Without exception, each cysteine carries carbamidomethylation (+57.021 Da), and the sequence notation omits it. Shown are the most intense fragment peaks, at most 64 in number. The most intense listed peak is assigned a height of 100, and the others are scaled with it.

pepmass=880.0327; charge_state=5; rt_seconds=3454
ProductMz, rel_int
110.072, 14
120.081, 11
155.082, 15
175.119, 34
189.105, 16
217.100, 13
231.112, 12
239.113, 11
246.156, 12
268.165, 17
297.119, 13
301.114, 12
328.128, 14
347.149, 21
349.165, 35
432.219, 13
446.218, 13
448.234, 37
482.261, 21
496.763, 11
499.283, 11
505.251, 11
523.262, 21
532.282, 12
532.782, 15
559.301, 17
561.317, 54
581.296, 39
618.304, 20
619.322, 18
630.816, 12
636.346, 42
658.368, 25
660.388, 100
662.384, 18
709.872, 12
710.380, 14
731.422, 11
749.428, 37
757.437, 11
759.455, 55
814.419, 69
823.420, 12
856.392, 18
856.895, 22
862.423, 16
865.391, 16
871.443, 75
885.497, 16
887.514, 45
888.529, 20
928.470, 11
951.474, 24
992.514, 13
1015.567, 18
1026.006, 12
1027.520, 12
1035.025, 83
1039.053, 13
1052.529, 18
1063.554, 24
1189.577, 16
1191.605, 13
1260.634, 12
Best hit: (+43.01)-IQRQFSGETFEEIIDCSGKCILPGLVDAHTHPVWAGER
Assignment confidence: 0.60
Other contenders: none in contention
Precursor neutral mass: 4395.127 Da
Identified fragments:
H immonium: 110.072
F immonium: 120.081
y1: 175.119
internal LPG: 268.165
y4: 432.219
internal PGLVD: 482.261
y16^3: 581.296
y5: 618.304
y11^2: 630.816
y7: 814.419
y16^2: 871.443
y8: 951.474
y9: 1052.529
y10: 1189.577
y22-H2O^2: 1191.605
y11: 1260.634

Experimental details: This one is from Homo sapiens. Fragmentation was carried out by HCD.